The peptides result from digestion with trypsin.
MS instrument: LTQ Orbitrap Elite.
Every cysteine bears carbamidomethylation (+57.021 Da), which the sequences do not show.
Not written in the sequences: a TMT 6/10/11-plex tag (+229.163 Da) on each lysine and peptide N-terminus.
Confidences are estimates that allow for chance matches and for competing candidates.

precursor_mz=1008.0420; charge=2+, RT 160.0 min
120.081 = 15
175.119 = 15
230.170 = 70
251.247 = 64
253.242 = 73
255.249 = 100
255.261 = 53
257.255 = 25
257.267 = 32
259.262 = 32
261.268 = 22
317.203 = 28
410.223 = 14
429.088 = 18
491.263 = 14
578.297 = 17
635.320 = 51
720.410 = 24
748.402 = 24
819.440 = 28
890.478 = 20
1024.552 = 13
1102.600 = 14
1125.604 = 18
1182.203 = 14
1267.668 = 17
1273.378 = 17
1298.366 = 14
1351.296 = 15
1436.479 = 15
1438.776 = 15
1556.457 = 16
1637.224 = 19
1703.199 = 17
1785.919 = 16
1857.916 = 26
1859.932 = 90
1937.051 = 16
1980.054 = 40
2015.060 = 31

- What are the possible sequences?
  SSSSGIAATVFGATGFLGR
Probability: 0.99

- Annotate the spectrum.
  Imm-F (120.081); y1 (175.119); cleaved tag (230.170); b1 (317.203); b3 (491.263); b4 (578.297); b5 (635.320); a6 (720.410); b6 (748.402); b7 (819.440); b8 (890.478); y10 (1024.552); y11 (1125.604); y13 (1267.668)

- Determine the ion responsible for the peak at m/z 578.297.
  The peak at m/z 578.297 comes from b4, that is, the first 4 residues (SSSS), charge 1+.

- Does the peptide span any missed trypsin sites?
  No missed sites.